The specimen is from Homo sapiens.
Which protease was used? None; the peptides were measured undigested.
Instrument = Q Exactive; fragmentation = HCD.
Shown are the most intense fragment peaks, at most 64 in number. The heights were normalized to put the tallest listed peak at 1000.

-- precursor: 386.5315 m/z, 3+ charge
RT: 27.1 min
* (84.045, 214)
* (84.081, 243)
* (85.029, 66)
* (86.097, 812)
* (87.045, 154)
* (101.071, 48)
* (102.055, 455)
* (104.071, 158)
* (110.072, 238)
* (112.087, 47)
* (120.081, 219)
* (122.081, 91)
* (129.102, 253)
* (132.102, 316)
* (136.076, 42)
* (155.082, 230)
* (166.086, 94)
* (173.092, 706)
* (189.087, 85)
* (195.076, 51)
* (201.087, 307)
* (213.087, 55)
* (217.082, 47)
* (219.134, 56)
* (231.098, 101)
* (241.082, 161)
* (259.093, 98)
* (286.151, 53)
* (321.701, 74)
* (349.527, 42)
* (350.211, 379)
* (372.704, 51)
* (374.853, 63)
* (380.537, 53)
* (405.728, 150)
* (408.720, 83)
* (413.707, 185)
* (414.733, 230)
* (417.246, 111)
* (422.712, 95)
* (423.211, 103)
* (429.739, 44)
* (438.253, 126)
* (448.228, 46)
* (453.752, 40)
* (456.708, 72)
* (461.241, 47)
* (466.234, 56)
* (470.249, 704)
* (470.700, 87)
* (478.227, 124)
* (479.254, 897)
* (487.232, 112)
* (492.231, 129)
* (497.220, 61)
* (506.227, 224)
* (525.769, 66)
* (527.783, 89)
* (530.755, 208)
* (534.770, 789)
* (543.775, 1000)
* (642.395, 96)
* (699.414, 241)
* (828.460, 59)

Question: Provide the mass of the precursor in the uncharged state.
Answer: With 1.00728 as the proton mass, (m/z − 1.00728) × 3 = 1156.573 Da.

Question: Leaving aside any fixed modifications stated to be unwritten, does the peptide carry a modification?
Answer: No modification to report.

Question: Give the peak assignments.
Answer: E-H2O immonium at 84.045; K-NH3 immonium at 84.081; L/I immonium at 86.097; E immonium at 102.055; R-NH3 immonium at 112.087; y1 at 132.102; int. GP at 155.082; a2 at 173.092; b2 at 201.087; int. EE-CO at 231.098; int. EE-H2O at 241.082; int. EE at 259.093; int. RE at 286.151; y5++ at 321.701; y6++ at 350.211; y7-H2O++ at 405.728; y7++ at 414.733; y3 at 417.246; y8-H2O++ at 470.249; y8++ at 479.254; y9-H2O++ at 534.770; y9++ at 543.775; y5 at 642.395; y6 at 699.414; y7 at 828.460

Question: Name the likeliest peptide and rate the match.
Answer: AEEEGPKREL, 0.99